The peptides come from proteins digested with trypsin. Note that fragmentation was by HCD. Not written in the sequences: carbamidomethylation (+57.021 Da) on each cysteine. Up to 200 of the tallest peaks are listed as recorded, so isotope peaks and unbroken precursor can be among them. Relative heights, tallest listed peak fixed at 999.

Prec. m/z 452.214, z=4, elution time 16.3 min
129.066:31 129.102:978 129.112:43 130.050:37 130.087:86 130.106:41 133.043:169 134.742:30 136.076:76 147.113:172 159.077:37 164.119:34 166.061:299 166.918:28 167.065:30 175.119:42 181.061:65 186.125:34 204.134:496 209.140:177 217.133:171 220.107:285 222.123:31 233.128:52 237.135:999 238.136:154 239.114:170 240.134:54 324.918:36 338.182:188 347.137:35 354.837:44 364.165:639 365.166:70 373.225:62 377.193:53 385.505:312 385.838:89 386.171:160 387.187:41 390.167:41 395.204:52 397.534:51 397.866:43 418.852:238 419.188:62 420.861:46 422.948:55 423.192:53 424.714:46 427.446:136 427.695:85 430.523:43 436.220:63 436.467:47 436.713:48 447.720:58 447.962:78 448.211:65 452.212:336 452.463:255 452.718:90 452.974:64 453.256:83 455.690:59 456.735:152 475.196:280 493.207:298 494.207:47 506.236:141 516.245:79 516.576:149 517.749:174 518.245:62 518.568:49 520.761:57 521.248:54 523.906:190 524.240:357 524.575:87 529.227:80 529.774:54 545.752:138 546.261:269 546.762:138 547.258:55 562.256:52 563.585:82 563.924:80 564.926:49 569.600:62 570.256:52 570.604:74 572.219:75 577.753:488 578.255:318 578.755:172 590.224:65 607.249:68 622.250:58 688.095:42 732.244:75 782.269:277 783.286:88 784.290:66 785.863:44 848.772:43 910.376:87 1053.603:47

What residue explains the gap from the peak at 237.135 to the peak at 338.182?
The two peaks differ by 101.047; this matches threonine (T), residue mass 101.048.

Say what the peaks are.
y1 +K 147.113
y2 +G 204.134
y3 +C 364.165
y4 +E 493.207
y5 +E 622.250
y7 +KC 910.376
y7++ 455.690
y8++ +F 529.227
y9++ +P 577.753
y9+++ 385.505
y13+++ 523.906
y14++++ +H 427.446
b2 +VH 237.135
b3 +T 338.182
b4 +G 395.204
y1-H2O 129.102
y1-NH3 130.087
y2-H2O 186.125
y3-NH3 347.137
y4-H2O 475.196
b4-H2O 377.193
b5-H2O 506.236
a2 209.140
precursor++++ 452.212
internal TG 159.077
internal HT 239.114
internal KPF 373.225
imm. C(cam) 133.043
b2 isotope 238.136
y3 isotope 365.166
y9+++ isotope 385.838
y14++++ isotope 427.695
precursor++++ isotope 452.463
precursor++++ 2nd isotope 452.718
y4 isotope 494.207
y13+++ isotope 524.240
y13+++ 2nd isotope 524.575
y9++ isotope 578.255
y9++ 2nd isotope 578.755

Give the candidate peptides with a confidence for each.
VHTGEKPFKCEECGK - 85%